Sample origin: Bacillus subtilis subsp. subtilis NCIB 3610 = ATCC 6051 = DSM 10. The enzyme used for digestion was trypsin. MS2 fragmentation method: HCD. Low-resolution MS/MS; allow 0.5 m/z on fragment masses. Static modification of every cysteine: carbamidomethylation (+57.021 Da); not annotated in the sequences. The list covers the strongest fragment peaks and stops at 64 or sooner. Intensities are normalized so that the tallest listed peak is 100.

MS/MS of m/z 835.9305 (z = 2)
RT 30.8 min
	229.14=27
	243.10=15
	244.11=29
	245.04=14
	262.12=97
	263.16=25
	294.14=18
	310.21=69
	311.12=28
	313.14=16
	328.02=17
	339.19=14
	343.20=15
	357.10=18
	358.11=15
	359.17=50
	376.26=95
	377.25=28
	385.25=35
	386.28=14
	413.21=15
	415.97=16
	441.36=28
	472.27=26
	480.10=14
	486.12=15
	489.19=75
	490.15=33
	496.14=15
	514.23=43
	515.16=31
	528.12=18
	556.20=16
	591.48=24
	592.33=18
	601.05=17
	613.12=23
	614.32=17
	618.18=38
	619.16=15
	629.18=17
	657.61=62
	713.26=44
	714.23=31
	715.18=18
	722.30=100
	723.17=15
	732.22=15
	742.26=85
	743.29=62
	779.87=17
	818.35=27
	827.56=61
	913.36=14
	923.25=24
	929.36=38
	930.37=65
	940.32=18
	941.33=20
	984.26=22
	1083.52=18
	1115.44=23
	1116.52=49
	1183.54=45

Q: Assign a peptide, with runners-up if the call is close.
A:
- LDEK(but)GEPTLELNDK [highly likely]

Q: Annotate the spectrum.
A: [(229.14, "b(2)"), (244.11, "y(2)-H2O"), (262.12, "y(2)"), (376.26, "y(3)"), (377.25, "y(3) 13C"), (489.19, "y(4)"), (490.15, "y(4) 13C"), (528.12, "a(4)"), (556.20, "b(4)"), (613.12, "b(5)"), (618.18, "y(5)"), (619.16, "y(5) 13C"), (657.61, "y(11)++"), (722.30, "y(12)++"), (742.26, "b(6)"), (929.36, "y(8)"), (940.32, "b(8)"), (1115.44, "y(10)")]

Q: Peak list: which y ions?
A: y2, y3, y4, y5, y8, y10, y11 and y12.